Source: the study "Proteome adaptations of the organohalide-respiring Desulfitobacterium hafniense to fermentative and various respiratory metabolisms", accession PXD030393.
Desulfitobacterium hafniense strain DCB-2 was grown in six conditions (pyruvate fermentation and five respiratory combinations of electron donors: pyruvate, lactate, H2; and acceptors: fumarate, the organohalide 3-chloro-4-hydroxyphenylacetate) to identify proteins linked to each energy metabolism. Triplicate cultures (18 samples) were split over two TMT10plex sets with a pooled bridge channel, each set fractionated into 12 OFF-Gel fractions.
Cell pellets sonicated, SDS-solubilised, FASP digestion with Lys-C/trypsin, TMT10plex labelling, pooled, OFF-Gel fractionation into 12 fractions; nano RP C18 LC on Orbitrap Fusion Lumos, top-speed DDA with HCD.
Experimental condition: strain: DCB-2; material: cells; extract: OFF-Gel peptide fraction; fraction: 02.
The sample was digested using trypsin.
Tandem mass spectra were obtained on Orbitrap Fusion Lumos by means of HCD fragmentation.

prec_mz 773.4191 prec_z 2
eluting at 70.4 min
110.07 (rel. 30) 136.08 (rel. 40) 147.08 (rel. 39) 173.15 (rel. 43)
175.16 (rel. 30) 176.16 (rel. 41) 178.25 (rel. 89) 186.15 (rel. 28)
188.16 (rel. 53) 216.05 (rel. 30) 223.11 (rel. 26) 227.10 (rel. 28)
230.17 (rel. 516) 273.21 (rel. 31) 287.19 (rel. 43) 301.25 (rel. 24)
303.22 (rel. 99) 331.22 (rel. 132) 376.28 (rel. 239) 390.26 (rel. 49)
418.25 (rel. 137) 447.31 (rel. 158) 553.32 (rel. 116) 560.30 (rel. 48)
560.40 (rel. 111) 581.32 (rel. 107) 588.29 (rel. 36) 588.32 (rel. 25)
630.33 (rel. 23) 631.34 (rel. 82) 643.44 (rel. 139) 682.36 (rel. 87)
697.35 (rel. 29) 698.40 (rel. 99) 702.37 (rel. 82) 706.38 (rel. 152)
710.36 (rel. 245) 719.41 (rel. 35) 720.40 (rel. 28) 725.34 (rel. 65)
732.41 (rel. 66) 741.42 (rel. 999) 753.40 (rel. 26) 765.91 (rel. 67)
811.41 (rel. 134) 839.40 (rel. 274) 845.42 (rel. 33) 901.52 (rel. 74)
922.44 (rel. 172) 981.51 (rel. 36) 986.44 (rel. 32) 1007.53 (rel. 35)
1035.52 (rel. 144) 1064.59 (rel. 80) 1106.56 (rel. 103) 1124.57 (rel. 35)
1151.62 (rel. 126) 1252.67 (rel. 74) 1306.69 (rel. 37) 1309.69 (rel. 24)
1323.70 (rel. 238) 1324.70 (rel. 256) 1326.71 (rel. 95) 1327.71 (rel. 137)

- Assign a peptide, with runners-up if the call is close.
  [TMT6plex]-TSYEEM[Oxidation]LAK[TMT6plex] (prob. 99%)

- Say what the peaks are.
  136.08  imm. Y
230.17  whole tag
303.22  a1
331.22  b1
376.28  y1
390.26  a2
418.25  b2
447.31  y2
553.32  a3
560.40  y3
581.32  b3
643.44  y4-CH4SO
682.36  a4
710.36  b4
741.42  precursor-CH4SO^2+
811.41  a5
839.40  b5
901.52  y6-CH4SO
922.44  b6-CH4SO
986.44  b6
1035.52  b7-CH4SO
1064.59  y7-CH4SO
1106.56  b8-CH4SO
1151.62  y8-CH4SO

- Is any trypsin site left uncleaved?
  No.

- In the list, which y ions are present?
  y1, y2 and y3.

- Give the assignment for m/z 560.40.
  Peak m/z 560.40 -> y3: the last 3 residues (LAK), charge 1+.

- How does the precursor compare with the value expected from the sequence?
  Using the theoretical m/z of 773.4154, one obtains an error of +4.8 ppm.